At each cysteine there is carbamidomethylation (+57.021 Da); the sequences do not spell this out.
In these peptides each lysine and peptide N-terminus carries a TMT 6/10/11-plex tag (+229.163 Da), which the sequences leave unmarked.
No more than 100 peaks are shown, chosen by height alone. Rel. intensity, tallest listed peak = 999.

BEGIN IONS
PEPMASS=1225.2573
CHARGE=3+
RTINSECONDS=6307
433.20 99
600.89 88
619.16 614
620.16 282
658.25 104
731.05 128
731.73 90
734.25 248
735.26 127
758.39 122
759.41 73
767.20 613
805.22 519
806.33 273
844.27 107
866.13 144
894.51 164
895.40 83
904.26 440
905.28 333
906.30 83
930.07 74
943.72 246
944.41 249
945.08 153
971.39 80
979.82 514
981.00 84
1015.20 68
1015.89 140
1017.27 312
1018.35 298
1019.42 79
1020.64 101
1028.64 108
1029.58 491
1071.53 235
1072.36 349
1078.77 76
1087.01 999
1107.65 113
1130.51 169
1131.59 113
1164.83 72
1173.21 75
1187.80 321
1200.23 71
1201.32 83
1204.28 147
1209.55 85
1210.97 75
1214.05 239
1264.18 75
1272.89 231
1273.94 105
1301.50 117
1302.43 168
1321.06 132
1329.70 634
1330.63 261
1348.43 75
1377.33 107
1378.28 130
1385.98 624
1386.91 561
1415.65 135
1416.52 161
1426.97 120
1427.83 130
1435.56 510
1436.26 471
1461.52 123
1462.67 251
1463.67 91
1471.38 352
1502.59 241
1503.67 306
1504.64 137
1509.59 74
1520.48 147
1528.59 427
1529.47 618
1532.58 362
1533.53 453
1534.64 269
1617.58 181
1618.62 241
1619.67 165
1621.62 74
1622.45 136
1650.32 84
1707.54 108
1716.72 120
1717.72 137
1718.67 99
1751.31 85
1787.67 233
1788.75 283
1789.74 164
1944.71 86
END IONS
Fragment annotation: 433.20: y4, 619.16: y5 +W, 734.25: y6 +D, 805.22: y7 +A, 904.26: y8 +V, 1017.27: y9 +I, 1130.51: y10 +I, 1301.50: y12 +GN, 1502.59: y14 +SN, 1617.58: y15 +D, 1716.72: y16 +V, 1071.53: y21^2, 658.25: b4, 844.27: b6 +GE, 1015.20: b8 +GN, 1072.36: b9 +G, 600.89: b10^2 +Q, 1461.52: b12 +FN, 731.73: b12^2, 1532.58: b13 +A, 767.20: b13^2, 979.82: b18^2, 1087.01: b20^2 +VD, 1385.98: b26^2, 1435.56: b27^2 +V, 1528.59: b29^2 +AD, 1621.62: b30^2 +W, 894.51: y17^2 or b16^2, 943.72: y18^2 or b17^2, 1415.65: y13 or y28^2, 1787.67: b16 or y17, 620.16: y5 13C, 735.26: y6 13C, 806.33: y7 13C, 1131.59: y10 13C, 1717.72: y16 13C
Possible peptides:
1. FGSHGEGNGQFNAPTGVAVDSNGNIIVADWGNSR [0.99]
Monoisotopic mass: 3672.7508 Da; Protein match: Tripartite motif-containing protein 3 (Trim3, Q9R1R2); Neutral mass: 3672.750 Da

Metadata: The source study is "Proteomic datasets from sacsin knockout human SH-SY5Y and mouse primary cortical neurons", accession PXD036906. Species: Mus musculus. Protease used: trypsin. The spectra were recorded with CID fragmentation. Fragment masses are of low resolution, good to about 0.5 m/z.